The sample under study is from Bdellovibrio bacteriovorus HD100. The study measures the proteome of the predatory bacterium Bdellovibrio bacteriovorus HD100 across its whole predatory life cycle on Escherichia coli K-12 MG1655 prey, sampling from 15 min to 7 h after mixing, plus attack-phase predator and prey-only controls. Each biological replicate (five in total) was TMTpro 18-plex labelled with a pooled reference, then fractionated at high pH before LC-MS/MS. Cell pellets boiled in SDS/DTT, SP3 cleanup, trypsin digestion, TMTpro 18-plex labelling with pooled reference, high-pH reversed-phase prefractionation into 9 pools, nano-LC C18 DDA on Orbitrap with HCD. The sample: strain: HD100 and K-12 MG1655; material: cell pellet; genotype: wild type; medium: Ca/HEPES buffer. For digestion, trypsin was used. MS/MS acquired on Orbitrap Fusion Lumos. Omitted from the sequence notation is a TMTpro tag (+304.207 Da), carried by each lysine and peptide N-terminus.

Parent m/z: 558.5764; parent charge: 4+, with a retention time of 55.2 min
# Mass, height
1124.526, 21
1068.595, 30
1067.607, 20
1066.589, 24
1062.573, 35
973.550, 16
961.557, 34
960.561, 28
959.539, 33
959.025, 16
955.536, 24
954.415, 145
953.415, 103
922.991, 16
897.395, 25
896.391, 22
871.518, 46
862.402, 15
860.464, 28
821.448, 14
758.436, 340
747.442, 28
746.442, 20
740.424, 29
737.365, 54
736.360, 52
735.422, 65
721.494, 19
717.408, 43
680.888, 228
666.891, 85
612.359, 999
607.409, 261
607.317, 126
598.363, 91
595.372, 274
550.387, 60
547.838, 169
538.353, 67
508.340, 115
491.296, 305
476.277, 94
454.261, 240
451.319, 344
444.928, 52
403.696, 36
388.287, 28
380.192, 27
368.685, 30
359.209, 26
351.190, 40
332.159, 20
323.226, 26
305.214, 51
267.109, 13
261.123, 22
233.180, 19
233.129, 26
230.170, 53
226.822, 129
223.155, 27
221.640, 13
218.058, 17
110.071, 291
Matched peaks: imm H at 110.071; EH internal at 267.109; intact tag at 305.214; IEH internal at 380.192; y1 at 451.319; b6 3+ at 454.261; b3 2+ at 491.296; y2 at 508.340; b4 2+ at 547.838; y3 at 595.372; b5 2+ at 612.359; b6 2+ at 680.888; y4-H2O at 740.424; y4 at 758.436; y5 at 871.518
Leading candidate: EKDIEHIYSGK
Certainty: 99%
Molecular formula: C82[13C]21H166N18[15N]6O29
Intensity explained: 60%
Bonds covered: 8 of 10
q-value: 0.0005
Protein: Aerobactin siderophore biosynthesis protein iucA (iucA, Q6MMQ0)
Taxon: Bdellovibrio bacteriovorus